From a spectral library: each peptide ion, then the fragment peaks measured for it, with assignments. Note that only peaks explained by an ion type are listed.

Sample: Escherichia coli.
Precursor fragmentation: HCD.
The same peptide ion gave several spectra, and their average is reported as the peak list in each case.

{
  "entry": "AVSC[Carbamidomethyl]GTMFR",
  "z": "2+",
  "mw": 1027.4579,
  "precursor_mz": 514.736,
  "peaks": [[120.081, 17, "imm. F"], [131.082, 5, "int GT-CO"], [133.043, 4, "imm. C(cam)"], [143.118, 90, "a2+"], [158.093, 6, "y1-NH3+"], [159.077, 4, "int GT"], [159.113, 2, "int VS-CO"], [169.098, 2, "int VS-H2O"], [171.113, 29, "b2+"], [175.119, 32, "y1+"], [187.108, 3, "int VS"], [220.075, 5, "int SC[Carbamidomethyl]-CO"], [248.070, 9, "int SC[Carbamidomethyl]"], [258.145, 4, "b3+"], [305.160, 7, "y2-NH3+"], [322.188, 8, "y2+"], [377.163, 4, "y6-H2O++"], [377.656, 3, "y6-NH3++"], [386.166, 3, "y6++"], [436.202, 5, "y3-NH3+"], [453.230, 7, "y3+"], [554.277, 9, "y4+"], [593.288, 5, "y5-H2O+"], [611.297, 56, "y5+"], [771.329, 20, "y6+"], [840.347, 6, "y7-H2O+"], [841.339, 6, "y7-NH3+"], [858.359, 100, "y7+"]]
}
Assignment confidence: 0.99

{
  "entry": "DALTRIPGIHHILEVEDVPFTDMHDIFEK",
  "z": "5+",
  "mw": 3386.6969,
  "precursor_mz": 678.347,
  "peaks": [[423.227, 19, "y3+"], [460.549, 20, "y11+++"], [460.881, 20, "y11+++ 13C"], [461.204, 20, "int PFTD"], [606.337, 38, "b11++"], [662.880, 34, "b12++"], [690.318, 100, "y11++"], [719.417, 19, "b13++"], [783.943, 72, "b14++"], [833.489, 28, "b15++"], [897.997, 17, "b16++"], [898.511, 21, "b16++ 13C"], [919.435, 17, "y7+"], [955.512, 89, "b17++"], [1074.611, 28, "b10+"], [1135.504, 30, "y9+"]]
}
Assignment confidence: 0.99

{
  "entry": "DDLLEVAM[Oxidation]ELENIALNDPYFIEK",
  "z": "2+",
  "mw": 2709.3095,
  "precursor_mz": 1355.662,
  "peaks": [[120.081, 8, "imm. F"], [129.102, 12, "y1-H2O+"], [136.076, 10, "imm. Y"], [147.113, 15, "y1+"], [199.181, 8, "int LL-CO"], [219.080, 11, "int AM[Oxidation]"], [227.176, 10, "int LL"], [231.061, 25, "b2+"], [233.129, 20, "int PY-CO"], [258.145, 22, "y2-H2O+"], [261.124, 37, "int PY"], [276.156, 21, "y2+"], [277.086, 16, "int M[Oxidation]E"], [316.151, 17, "a3+"], [344.145, 100, "b3+"], [348.123, 20, "int AM[Oxidation]E"], [376.151, 11, "int DPY"], [389.240, 22, "y3+"], [390.169, 10, "int M[Oxidation]EL"], [408.192, 54, "int PYF"], [414.199, 10, "int ALND"], [457.230, 39, "b4+"], [461.207, 9, "int AM[Oxidation]EL"], [521.277, 13, "int PYFI"], [523.221, 10, "int DPYF"], [536.309, 29, "y4+"], [586.273, 36, "b5+"], [650.321, 14, "int PYFIE"], [685.343, 14, "b6+"], [756.382, 11, "b7+"], [796.424, 83, "y6+"], [911.457, 13, "y7+"], [1025.502, 13, "y8+"], [1138.587, 10, "y9+"], [1209.623, 13, "y10+"]]
}
Assignment confidence: 0.99